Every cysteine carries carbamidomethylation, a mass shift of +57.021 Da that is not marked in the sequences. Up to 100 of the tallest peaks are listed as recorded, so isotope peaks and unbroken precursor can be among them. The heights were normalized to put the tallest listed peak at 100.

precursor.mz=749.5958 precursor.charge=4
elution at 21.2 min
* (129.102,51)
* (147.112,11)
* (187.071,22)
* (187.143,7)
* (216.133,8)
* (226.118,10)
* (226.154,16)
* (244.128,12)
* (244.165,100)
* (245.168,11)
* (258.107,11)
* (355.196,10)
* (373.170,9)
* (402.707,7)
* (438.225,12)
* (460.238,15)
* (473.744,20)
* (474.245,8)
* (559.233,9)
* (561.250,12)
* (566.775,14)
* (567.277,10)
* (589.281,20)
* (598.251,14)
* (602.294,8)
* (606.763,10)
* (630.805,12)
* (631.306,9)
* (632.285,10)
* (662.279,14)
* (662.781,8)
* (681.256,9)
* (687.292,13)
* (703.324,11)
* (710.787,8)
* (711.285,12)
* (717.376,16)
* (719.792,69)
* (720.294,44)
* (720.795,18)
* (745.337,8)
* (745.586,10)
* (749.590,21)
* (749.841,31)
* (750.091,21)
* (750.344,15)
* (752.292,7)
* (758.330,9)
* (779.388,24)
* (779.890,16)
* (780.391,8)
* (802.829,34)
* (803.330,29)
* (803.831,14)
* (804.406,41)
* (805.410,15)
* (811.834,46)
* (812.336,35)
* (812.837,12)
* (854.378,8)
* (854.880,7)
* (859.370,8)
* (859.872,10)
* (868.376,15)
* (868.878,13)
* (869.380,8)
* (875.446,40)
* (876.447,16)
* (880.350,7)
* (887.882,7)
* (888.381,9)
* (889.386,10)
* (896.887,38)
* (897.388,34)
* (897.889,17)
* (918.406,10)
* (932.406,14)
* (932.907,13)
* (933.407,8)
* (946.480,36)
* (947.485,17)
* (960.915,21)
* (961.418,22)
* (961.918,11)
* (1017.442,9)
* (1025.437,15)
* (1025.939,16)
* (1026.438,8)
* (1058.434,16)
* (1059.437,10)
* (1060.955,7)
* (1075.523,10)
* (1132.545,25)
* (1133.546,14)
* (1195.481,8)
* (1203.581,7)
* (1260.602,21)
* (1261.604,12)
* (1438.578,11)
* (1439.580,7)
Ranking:
1. KDEGEGAAGAGDHKDPSLGAGEAASKESEPK, probability 90%
PTMs: none; Monoisotopic mass: 2994.3803 Da; Mass error: -8.7 ppm; Measured neutral mass: 2994.354 Da
What each peak is: 147.112 y1, 244.165 y2, 460.238 y4, 589.281 y5, 717.376 y6, 804.406 y7, 402.707 y7++, 875.446 y8, 438.225 y8++, 946.480 y9, 473.744 y9++, 1075.523 y10, 1132.545 y11, 566.775 y11++, 1203.581 y12, 602.294 y12++, 1260.602 y13, 630.805 y13++, 779.388 y16++, 244.128 b2, 373.170 b3, 559.233 b5, 687.292 b7, 758.330 b8, 1058.434 b12, 598.251 b13++, 129.102 y1-H2O, 226.154 y2-H2O, 355.196 y3-H2O, 226.118 b2-H2O, 868.376 b10-H2O, 216.133 a2, 745.337 precursor-NH3++++, 187.071 internal-EG, 258.107 internal-EGA, 245.168 y2 isotope, 474.245 y9++ isotope, 567.277 y11++ isotope, 631.306 y13++ isotope, 745.586 precursor-NH3++++ isotope, 779.890 y16++ isotope, 780.391 y16++ 2nd isotope, 805.410 y7 isotope, 869.380 b10-H2O isotope, 876.447 y8 isotope, 947.485 y9 isotope, 1059.437 b12 isotope, 1133.546 y11 isotope, 1261.604 y13 isotope

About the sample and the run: Taxon: Homo sapiens. The sample: clinical group: histologically normal; time: fetal; material: heart; extract: basic reversed-phase peptide fractionation; method: basic reversed-phase fractionation, LTQ Orbitrap Elite; fraction: 18. Proteins were cut into peptides with trypsin. Precursor fragmentation: HCD.